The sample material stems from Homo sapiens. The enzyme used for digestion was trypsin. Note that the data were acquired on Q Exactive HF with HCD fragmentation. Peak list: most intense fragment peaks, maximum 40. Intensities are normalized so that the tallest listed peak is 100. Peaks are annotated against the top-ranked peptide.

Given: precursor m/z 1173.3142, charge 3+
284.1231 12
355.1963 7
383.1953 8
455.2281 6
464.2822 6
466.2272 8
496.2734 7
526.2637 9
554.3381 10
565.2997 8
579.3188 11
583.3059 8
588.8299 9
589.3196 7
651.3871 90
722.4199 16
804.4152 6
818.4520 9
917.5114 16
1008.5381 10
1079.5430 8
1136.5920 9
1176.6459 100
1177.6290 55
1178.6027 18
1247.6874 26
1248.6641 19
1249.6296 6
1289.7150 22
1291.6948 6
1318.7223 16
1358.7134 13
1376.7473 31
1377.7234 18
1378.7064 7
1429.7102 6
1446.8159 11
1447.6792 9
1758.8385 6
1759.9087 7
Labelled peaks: y6 (554.3381), y7 +P (651.3871), y8 +A (722.4199), y11 +SAQ (1008.5381), y13++ +PA (588.8299), y14 +A (1247.6874), y15 +A (1318.7223), b5 (464.2822), b6 +D (579.3188), b9 +PAA (818.4520), b10 +V (917.5114), b13 +TSA (1176.6459), b14 +L (1289.7150), b15 +S (1376.7473), y11-NH3++ (496.2734), y30-NH3++ (1377.7234), b15-H2O (1358.7134), internal VDPA (383.1953), internal PASAQ (455.2281), internal PASAQA (526.2637)
Potential peptides:
#1 LPPGVDPAAVTSALSPEGVLSIQAAPASAQAPPPAAAK, 0.90
Calculated monoisotopic mass: 3516.8828 Da
From protein: Heat shock protein beta-6 (HSPB6, O14558)
Position in protein: 123-160
Residues the ladder does not order: L1-V5, P7-A9, T11-A13, P16-Q23, P26-A27, S28-Q30, P33-K38